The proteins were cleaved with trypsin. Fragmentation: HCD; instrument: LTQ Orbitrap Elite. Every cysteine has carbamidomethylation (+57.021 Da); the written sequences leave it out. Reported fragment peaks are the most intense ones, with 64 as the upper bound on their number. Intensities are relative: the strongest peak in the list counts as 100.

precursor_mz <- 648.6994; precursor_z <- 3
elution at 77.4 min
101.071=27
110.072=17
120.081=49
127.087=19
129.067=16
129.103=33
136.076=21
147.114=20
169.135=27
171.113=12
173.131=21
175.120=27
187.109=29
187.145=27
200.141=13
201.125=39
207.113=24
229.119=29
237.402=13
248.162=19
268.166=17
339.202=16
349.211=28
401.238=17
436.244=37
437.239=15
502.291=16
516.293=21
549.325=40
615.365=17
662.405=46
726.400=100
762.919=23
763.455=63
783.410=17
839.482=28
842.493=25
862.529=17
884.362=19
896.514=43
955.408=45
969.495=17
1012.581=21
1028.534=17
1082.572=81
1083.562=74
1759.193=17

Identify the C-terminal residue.
K, that is, lysine.

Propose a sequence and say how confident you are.
IMRPLDLGADVTLISTTK (confidence 99%)

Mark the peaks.
y1 = 147.114 | y2 = 248.162 | y3 = 349.211 | y4 = 436.244 | y5 = 549.325 | y6 = 662.405 | y7 = 763.455 | y8 = 862.529 | b3 = 401.238 | b6 = 726.400 | b7 = 839.482 | b8 = 896.514 | b10 = 1082.572 | y1-H2O = 129.103 | y10-NH3^2 = 516.293 | int(GA-CO) = 101.071 | int(GA) = 129.067 | int(LG) = 171.113 | int(VT-CO) = 173.131 | int(VT) = 201.125 | int(LD) = 229.119

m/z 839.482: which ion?
m/z 839.482 is identified as b7, representing the first 7 residues (IMRPLDL), charge 1+.

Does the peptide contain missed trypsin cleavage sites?
None present.

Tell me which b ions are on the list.
b3, b6, b7, b8 and b10.

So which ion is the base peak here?
The signal at m/z 726.400 is annotated b6: the first 6 residues (IMRPLD), charge 1+.